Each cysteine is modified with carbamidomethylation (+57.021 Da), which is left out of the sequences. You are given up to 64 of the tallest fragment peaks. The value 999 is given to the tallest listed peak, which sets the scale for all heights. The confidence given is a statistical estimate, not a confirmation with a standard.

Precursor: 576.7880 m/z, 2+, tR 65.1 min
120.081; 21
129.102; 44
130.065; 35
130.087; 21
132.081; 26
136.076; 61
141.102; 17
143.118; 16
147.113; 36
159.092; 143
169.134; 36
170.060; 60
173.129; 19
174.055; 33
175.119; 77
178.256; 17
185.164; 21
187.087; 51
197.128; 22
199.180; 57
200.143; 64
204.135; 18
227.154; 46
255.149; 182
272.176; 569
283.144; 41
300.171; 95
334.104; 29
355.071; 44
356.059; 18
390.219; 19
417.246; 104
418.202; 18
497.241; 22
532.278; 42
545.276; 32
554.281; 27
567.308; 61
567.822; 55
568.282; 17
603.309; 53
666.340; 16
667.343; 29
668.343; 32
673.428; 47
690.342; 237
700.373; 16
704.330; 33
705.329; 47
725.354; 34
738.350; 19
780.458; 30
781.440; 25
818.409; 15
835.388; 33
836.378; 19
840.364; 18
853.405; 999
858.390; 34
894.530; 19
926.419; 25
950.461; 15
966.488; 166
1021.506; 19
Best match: WIYSADLER
P(correct): 0.99
Modifications: none
Mass error: +0.3 ppm
Cleavages seen: 7 of 8
Matched peaks: [(175.119, "y1"), (417.246, "y3"), (532.278, "y4"), (603.309, "y5"), (690.342, "y6"), (853.405, "y7"), (966.488, "y8"), (300.171, "b2"), (835.388, "y7-H2O"), (836.378, "y7-NH3"), (418.202, "y7-H2O++"), (272.176, "a2"), (136.076, "imm Y"), (159.092, "imm W")]

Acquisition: This sample is of Moorella thermoacetica ATCC 39073 origin. Experimental condition: strain: ATCC 39073. The enzyme used for digestion was trypsin. How were the spectra acquired? On Orbitrap Fusion Lumos, using HCD.